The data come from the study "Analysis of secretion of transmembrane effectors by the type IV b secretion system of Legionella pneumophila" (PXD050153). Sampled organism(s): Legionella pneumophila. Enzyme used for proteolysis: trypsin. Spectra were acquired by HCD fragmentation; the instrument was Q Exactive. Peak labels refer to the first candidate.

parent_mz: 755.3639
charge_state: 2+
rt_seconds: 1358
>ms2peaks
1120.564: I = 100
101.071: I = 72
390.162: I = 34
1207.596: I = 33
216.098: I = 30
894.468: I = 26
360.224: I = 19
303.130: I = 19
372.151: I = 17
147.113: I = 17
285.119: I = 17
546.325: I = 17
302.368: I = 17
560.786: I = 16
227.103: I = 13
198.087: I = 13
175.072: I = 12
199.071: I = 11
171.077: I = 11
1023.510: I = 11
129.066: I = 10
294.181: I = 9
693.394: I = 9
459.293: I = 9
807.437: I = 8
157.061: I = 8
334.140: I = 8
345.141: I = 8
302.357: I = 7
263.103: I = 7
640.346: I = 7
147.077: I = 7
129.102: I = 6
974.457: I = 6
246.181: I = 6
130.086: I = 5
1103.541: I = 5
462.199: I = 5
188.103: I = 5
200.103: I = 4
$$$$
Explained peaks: 147.113 (y_1+); 246.181 (y_2+); 360.224 (y_3+); 459.293 (y_4+); 546.325 (y_5+); 693.394 (y_6+); 807.437 (y_7+); 894.468 (y_8+); 1023.510 (y_9+); 1120.564 (y_10+); 560.786 (y_10++); 1207.596 (y_11+); 175.072 (b_2+); 303.130 (b_3+); 390.162 (b_4+); 129.102 (y_1-H2O+); 130.086 (y_1-NH3+); 1103.541 (y_10-NH3+); 157.061 (b_2-H2O+); 285.119 (b_3-H2O+); 372.151 (b_4-H2O+); 147.077 (a_2+); 188.103 (int(SQ-CO)); 198.087 (int(SQ-H2O)); 216.098 (int(SQ)); 227.103 (int(PE)); 101.071 (immonium Q)
Interpretation: SSQSPESNFSVNVK
Match confidence: firm
Modified residues: none | Elemental formula: C63H100N18O25 | Monoisotopic mass: 1508.7107 Da | Precursor mass error: +1.7 ppm | Explained intensity: 83% | Bonds covered: 12 of 13 | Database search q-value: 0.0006 | Order not shown by the fragments: none